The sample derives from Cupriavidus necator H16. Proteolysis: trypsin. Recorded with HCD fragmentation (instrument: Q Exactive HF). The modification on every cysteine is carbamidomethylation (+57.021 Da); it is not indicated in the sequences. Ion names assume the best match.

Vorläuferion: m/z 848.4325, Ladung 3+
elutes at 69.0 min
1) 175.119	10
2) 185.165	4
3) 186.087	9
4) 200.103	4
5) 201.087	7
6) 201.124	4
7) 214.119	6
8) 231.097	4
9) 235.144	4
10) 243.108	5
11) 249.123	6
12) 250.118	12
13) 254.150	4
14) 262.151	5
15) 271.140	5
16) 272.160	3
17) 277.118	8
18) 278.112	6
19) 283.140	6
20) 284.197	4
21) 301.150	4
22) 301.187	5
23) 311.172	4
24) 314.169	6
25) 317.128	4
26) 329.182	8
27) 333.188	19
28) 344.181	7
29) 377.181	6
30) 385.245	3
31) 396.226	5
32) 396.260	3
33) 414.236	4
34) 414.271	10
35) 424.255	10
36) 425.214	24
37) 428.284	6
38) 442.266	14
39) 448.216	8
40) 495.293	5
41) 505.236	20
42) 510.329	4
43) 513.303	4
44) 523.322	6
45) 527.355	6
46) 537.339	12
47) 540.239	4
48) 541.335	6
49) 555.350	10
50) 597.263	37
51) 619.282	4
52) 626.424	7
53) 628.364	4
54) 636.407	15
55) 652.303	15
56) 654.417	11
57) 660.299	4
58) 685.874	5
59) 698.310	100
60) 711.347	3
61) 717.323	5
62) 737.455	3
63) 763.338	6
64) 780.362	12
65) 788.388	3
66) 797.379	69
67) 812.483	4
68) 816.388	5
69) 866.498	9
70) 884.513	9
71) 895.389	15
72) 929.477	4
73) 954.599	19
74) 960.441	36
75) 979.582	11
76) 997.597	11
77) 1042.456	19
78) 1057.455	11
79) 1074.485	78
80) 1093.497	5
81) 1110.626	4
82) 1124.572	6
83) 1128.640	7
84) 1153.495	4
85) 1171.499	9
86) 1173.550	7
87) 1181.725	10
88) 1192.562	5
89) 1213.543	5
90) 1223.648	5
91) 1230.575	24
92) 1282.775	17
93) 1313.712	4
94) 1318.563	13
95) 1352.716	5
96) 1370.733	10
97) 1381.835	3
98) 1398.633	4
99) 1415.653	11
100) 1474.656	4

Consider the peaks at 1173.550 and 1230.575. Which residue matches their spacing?
Subtraction gives 57.025, which matches the residue mass of glycine (G) (57.021).

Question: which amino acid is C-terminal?
Arginine (R).

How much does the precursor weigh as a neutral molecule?
The m/z less the proton mass (1.00728), all multiplied by 3, is 2542.276 Da.

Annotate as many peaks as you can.
  175.119 y1
  262.151 y2
  425.214 y3
  540.239 y4
  597.263 y5
  698.310 y6
  797.379 y7
  960.441 y8
  1074.485 y9
  1173.550 y10
  1230.575 y11
  1415.653 y13
  272.160 b3
  329.182 b4
  442.266 b5
  555.350 b6
  654.417 b7
  884.513 b9
  997.597 b10
  1128.640 b11
  1313.712 b13
  1370.733 b14
  1057.455 y9-17
  1213.543 y11-17
  1398.633 y13-17
  254.150 b3-18
  311.172 b4-18
  424.255 b5-18
  537.339 b6-18
  636.407 b7-18
  737.455 b8-18
  866.498 b9-18
  979.582 b10-18
  1110.626 b11-18
  1352.716 b14-18
  301.187 a4
  414.271 a5
  527.355 a6
  626.424 a7
  186.087 internal-GQ
  201.124 internal-VT
  214.119 internal-VN
  231.097 internal-TE
  243.108 internal-GQG
  250.118 internal-NY-28
  271.140 internal-GVN
  278.112 internal-NY
  284.197 internal-GLL
  317.128 internal-MGQ
  344.181 internal-TEL
  377.181 internal-VNY
  385.245 internal-TGLL

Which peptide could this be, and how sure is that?
LGTGLLVTELMGQGVNYVTGDYSR [very strong]